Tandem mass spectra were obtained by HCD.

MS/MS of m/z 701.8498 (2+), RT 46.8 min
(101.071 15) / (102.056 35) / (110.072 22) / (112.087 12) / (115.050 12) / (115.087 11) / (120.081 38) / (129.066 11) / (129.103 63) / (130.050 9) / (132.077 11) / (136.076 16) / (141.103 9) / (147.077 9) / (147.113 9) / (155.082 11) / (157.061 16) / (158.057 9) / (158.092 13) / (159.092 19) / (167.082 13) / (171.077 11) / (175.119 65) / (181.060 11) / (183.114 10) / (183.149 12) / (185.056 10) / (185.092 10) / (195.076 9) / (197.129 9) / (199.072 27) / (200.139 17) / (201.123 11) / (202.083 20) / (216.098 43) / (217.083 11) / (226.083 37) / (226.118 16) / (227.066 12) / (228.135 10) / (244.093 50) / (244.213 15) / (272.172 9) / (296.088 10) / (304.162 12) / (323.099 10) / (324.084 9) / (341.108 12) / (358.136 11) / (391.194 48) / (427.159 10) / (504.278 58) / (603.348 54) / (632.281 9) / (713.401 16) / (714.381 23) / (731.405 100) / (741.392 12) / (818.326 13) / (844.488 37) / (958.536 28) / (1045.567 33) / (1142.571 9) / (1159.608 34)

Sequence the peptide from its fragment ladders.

The precursor m/z of 701.8498 at charge 2+ translates to a neutral mass of 1401.685 Da.

The y-ion series, read from the C-terminus, with a start of 19.018 (water plus a proton):
y1 175.119: +156.101 = R
y2 304.162: +129.043 = E
y3 391.194: +87.032 = S
y4 504.278: +113.084 = L/I
y5 603.348: +99.070 = V
y6 731.405: +128.057 = Q
y7 844.488: +113.083 = L/I
y8 958.536: +114.048 = N
y9 1045.567: +87.031 = S
y10 1159.608: +114.041 = N
The gap from the last y ion to the whole peptide (MH+) is 243.08, which corresponds to maybe D + Q, or E + N, or G + W; order not shown

Stepping through the b ions from the N-terminus, beginning from a proton (1.007):
b2 244.093: +243.086 = maybe D + Q, or E + N, or G + W; order not shown
b3 358.136: +114.043 = N

Result: <243.086>NSNLQVLSER, incomplete where a mass is shown. Mass does not tell L from I, so L stands for either.

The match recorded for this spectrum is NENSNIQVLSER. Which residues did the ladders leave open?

The gap of 243.086 is NE, calculated 243.086.
Calculated mass 1401.685 Da; observed 1401.685 Da.

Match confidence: very strong, 99%
Assigned peaks: 101.071: imm(Q); 102.056: imm(E); 112.087: imm(R-NH3); 158.092: y(1)-NH3; 175.119: y(1); 183.114: LS-H2O internal; 199.072: SE-H2O internal; 200.139: NI-CO internal; 201.123: LS internal; 202.083: NS internal; 216.098: a(2); 217.083: SE internal; 226.083: b(2)-H2O; 227.066: b(2)-NH3; 228.135: NI internal; 244.093: b(2); 304.162: y(2); 341.108: b(3)-NH3; 358.136: b(3); 391.194: y(3); 427.159: b(4)-H2O; 504.278: y(4); 603.348: y(5); 713.401: y(6)-H2O; 714.381: y(6)-NH3; 731.405: y(6); 844.488: y(7); 958.536: y(8); 1045.567: y(9); 1142.571: y(10)-NH3; 1159.608: y(10)